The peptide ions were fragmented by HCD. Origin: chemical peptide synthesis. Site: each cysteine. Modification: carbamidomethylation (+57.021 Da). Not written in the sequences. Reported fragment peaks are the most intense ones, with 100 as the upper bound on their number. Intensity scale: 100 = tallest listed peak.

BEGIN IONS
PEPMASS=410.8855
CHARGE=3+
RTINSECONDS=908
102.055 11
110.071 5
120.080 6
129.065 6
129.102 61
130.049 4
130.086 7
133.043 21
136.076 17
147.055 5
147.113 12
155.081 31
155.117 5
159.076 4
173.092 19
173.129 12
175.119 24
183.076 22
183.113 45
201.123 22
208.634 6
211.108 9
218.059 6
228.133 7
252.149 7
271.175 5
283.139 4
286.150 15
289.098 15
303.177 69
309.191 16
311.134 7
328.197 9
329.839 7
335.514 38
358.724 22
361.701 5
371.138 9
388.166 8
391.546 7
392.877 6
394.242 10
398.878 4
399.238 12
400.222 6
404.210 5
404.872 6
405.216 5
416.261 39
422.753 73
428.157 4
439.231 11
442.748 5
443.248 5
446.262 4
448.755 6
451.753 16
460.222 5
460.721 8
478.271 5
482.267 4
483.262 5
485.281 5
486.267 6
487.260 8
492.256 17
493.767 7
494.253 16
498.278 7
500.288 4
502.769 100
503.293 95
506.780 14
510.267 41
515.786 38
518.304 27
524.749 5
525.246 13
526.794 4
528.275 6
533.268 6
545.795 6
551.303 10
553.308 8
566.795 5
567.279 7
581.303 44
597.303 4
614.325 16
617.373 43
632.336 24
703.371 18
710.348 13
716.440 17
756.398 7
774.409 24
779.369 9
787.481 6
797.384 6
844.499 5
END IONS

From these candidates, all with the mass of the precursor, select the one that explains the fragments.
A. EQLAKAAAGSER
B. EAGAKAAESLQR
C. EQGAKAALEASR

EAGAKAAESLQR, labeled B. Matched ions (b and y): 2 for A, 13 for B and 2 for C.

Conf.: 99%
Peak labels: [(102.055, "a1"), (129.065, "internal AG"), (173.092, "a2"), (173.129, "internal SL-CO"), (175.119, "y1"), (183.076, "b2-H2O"), (183.113, "internal SL-H2O"), (201.123, "internal SL"), (208.634, "y3++"), (252.149, "y4++"), (271.175, "internal AKA"), (286.150, "y2-NH3"), (303.177, "y2"), (311.134, "b4-H2O"), (328.197, "internal AGAK"), (399.238, "y3-NH3"), (416.261, "y3"), (439.231, "b5-H2O"), (442.748, "y8-H2O++"), (443.248, "y8-H2O++ isotope"), (451.753, "y8++"), (478.271, "y9-H2O++"), (485.281, "y4-H2O"), (486.267, "y4-NH3"), (503.293, "y4"), (506.780, "y10-H2O++"), (510.267, "b6-H2O"), (515.786, "y10++"), (528.275, "b6"), (551.303, "y11++"), (581.303, "b7-H2O"), (614.325, "y5-H2O"), (632.336, "y5"), (703.371, "y6"), (710.348, "b8-H2O"), (756.398, "y7-H2O"), (774.409, "y7"), (797.384, "b9-H2O")]